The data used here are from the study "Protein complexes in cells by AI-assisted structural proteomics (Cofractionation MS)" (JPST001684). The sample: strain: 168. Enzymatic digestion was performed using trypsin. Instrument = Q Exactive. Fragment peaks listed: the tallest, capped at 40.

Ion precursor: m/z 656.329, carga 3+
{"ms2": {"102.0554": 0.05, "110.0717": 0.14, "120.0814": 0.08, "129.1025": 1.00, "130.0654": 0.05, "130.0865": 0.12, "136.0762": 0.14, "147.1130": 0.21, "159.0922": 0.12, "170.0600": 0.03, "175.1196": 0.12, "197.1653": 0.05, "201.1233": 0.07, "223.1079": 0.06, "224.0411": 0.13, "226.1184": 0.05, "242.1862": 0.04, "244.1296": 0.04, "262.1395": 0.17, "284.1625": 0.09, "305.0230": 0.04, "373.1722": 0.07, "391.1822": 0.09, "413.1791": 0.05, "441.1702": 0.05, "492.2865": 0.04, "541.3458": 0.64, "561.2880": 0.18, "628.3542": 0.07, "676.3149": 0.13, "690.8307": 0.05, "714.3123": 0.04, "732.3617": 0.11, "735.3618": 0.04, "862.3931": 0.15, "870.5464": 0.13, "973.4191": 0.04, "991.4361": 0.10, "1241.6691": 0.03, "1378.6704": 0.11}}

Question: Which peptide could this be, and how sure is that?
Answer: KLSYKDQLEWDGIEDK
How sure: confident

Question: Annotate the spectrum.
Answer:
ion	m/z
y1-H2O	129.1025
y1	147.1130
y5	561.2880
y2	262.1395
y7	862.3931
imm. Y	136.0762
y6	676.3149
y1-NH3	130.0865
imm. W	159.0922
b12++	732.3617
y8	991.4361
y3	391.1822
y3-H2O	373.1722
imm. E	102.0554
b2	242.1862
y8-H2O	973.4191
y2-H2O	244.1296
b4	492.2865